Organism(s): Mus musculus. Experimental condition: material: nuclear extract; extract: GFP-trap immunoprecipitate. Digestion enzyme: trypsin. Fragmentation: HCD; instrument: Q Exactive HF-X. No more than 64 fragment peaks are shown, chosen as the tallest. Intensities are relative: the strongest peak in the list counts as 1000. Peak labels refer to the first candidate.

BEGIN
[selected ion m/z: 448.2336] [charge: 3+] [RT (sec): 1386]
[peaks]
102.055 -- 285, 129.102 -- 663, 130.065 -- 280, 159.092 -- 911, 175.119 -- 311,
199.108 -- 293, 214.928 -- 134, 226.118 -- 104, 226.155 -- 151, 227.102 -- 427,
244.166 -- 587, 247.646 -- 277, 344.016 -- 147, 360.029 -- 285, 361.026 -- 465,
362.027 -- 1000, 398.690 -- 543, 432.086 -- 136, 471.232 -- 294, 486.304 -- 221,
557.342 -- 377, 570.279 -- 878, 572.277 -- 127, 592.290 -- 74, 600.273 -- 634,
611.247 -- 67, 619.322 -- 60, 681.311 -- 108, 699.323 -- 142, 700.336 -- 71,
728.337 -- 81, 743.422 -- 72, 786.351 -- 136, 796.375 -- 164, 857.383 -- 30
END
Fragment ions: 244.17 y2 +PK, 486.30 y4 +NK, 557.34 y5 +A, 743.42 y6 +W, 471.23 b4, 600.27 b5 +E, 786.35 b6 +W, 857.38 b7 +A, 129.10 y1-H2O, 226.16 y2-H2O, 572.28 a5, 102.06 imm(E), 159.09 imm(W)
First choice: NRAEEWANKPK
Confidence: near certain, 99%
Modifications: none | Formula: C58H91N19O18 | Intensity explained: 43% | Bond coverage: 5 of 10 | Protein's organism: Mus musculus | Neutral mass: 1341.679 Da